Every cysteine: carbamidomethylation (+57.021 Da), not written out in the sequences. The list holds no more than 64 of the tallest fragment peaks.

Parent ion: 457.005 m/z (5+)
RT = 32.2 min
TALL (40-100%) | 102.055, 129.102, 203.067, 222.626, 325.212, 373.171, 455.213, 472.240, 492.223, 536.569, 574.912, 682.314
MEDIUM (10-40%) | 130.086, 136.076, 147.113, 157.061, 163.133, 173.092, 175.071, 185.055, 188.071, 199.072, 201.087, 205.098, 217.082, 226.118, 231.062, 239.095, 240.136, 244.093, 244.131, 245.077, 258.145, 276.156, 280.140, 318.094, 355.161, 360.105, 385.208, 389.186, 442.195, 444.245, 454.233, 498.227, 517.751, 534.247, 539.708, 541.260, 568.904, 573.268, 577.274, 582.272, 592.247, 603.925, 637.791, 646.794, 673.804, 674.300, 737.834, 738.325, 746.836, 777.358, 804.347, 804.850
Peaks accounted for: 147.113 y1 +K, 276.156 y2 +E, 534.247 y4 +EE, 777.358 y6 +DK, 389.186 y6 2+, 517.751 y8 2+ +KE, 582.272 y9 2+ +E, 646.794 y10 2+ +E, 682.314 y11 2+ +A, 455.213 y11 3+, 746.836 y12 2+ +E, 498.227 y12 3+, 804.347 y13 2+ +D, 536.569 y13 3+, 574.912 y14 3+ +D, 603.925 y15 3+ +S, 244.131 b2 +DK, 373.171 b3 +E, 472.240 b4 +V, 280.140 b5 2+ +S, 674.300 b6 +D, 129.102 y1-H2O, 130.086 y1-NH3, 258.145 y2-H2O, 573.268 y9-H2O 2+, 637.791 y10-H2O 2+, 673.804 y11-NH3 2+, 737.834 y12-H2O 2+, 738.325 y12-NH3 2+, 226.118 b2-H2O, 355.161 b3-H2O, 454.233 b4-H2O, 541.260 b5-H2O, 444.245 a4, 173.092 int(EA-CO), 175.071 int(SD-CO), 185.055 int(SD-H2O), 201.087 int(EA), 203.067 int(SD), 217.082 int(DE-CO), 231.062 int(DD), 245.077 int(DE), 318.094 int(SDD), 360.105 int(DDE), 102.055 imm(E), 804.850 y13 2+ isotope
Peptide: DKEVSDDEAEEKEDKEEEK [confident]
PTMs: none
Formula: C91H145N23O45
Calculated mass: 2279.9765 Da
Cleavages seen: 14 of 18
Stretches of unproven order: D1-K2, K12-E13, D14-K15

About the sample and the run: Source organism: Homo sapiens. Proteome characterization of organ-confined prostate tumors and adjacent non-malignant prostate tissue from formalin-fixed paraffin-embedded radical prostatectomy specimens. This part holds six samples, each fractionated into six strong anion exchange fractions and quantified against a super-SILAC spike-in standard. Experimental condition: material: prostate tissue, FFPE radical prostatectomy; extract: whole cell protein extract, FASP digest; method: super-SILAC spike-in, SAX fractionation, Q Exactive. The protease used was trypsin. Spectra were acquired by HCD fragmentation.